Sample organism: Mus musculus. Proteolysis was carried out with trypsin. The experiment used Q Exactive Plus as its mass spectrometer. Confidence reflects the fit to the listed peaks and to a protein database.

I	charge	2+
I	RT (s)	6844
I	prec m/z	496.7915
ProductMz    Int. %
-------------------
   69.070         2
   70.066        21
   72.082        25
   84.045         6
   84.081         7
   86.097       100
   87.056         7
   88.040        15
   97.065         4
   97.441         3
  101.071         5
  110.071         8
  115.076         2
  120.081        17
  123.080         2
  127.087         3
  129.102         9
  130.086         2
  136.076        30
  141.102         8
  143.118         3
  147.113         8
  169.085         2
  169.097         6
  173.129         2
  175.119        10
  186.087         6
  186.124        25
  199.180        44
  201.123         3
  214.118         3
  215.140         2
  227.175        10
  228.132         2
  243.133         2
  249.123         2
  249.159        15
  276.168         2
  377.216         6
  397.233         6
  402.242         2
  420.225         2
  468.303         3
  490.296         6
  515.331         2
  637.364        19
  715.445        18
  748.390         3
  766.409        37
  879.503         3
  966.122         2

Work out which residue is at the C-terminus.
It is arginine (R).

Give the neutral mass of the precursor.
Using (m/z − 1.00728) × 2, the mass is 991.568 Da.

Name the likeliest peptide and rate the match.
LIEFLTTR
Assignment confidence: 99%

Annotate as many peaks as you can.
86.097 = immonium L/I | 199.180 = a2 | 766.409 = y6 | 637.364 = y5 | 120.081 = immonium F | 227.175 = b2 | 175.119 = y1 | 490.296 = y4 | 377.216 = y3 | 84.045 = immonium E-H2O | 748.390 = y6-H2O | 879.503 = y7 | 243.133 = int. IE | 276.168 = y2 | 215.140 = int. LT